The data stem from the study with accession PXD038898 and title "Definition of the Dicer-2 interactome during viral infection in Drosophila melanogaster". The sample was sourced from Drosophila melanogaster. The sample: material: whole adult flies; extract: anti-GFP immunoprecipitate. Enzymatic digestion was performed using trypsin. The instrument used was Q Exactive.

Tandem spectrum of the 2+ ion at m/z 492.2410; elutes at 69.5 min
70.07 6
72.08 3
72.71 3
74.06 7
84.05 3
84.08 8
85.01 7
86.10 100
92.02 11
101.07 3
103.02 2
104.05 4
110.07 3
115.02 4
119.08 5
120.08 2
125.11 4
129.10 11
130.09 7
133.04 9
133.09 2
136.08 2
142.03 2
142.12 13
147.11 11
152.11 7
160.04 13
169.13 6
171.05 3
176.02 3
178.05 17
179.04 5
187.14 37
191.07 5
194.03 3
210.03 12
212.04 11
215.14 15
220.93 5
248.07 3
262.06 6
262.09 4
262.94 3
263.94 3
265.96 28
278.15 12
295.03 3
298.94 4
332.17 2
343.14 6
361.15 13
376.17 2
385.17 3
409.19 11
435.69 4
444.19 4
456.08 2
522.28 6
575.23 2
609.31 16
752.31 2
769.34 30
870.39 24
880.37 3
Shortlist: {"LTC(+57.02)SLMMK": 0.99}
Molecular formula: C40H74N10O12S3 | Calculated mass: 982.4650 Da | Bonds covered: 7 of 7 | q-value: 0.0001 | Stretches of unproven order: none
Peak annotations: 86.10 (imm L/I); 187.14 (a2); 769.34 (y6); 870.39 (y7); 609.31 (y5); 215.14 (b2); 361.15 (C(+57.02)SL internal); 278.15 (y2); 409.19 (y3); 147.11 (y1); 129.10 (y1-H2O); 133.04 (imm C(cam)); 84.08 (imm K-NH3); 130.09 (y1-NH3); 74.06 (imm T); 522.28 (y4); 343.14 (C(+57.02)SL-H2O internal); 435.69 (y7++); 444.19 (b4-H2O); 104.05 (imm M); 262.09 (TC(+57.02) internal); 248.07 (C(+57.02)S internal); 385.17 (y6++); 376.17 (y6-H2O++); 332.17 (SLM internal)